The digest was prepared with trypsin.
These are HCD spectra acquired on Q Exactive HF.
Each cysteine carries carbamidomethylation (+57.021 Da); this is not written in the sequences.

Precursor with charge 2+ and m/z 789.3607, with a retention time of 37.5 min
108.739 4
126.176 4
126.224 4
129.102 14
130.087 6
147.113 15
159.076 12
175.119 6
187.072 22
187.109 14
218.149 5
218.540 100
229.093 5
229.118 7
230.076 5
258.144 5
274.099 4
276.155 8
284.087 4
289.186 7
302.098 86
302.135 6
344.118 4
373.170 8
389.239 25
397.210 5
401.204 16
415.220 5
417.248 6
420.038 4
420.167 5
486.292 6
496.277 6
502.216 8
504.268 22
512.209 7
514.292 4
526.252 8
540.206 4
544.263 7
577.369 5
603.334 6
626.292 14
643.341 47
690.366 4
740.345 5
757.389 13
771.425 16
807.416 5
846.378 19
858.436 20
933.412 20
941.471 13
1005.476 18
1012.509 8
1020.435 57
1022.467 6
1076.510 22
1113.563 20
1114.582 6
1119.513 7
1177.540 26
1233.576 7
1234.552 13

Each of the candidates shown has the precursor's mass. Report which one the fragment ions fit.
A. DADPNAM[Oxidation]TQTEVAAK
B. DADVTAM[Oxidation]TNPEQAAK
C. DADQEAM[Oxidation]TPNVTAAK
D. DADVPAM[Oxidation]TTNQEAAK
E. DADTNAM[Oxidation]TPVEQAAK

Selected: B, DADVTAM[Oxidation]TNPEQAAK. Matching the b and y ions to the spectrum gives 5 for A, 13 for B, 6 for C, 6 for D and 6 for E.

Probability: 0.99
Peak labels: 147.113 -> y1 | 218.149 -> y2 | 289.186 -> y3 | 417.248 -> y4 | 643.341 -> y6 | 757.389 -> y7 | 858.436 -> y8 | 1005.476 -> y9 | 1076.510 -> y10 | 1177.540 -> y11 | 187.072 -> b2 | 302.098 -> b3 | 502.216 -> b5 | 129.102 -> y1-H2O | 130.087 -> y1-NH3 | 740.345 -> y7-NH3 | 941.471 -> y9-CH4SO | 1012.509 -> y10-CH4SO | 1113.563 -> y11-CH4SO | 284.087 -> b3-H2O | 159.076 -> a2 | 274.099 -> a3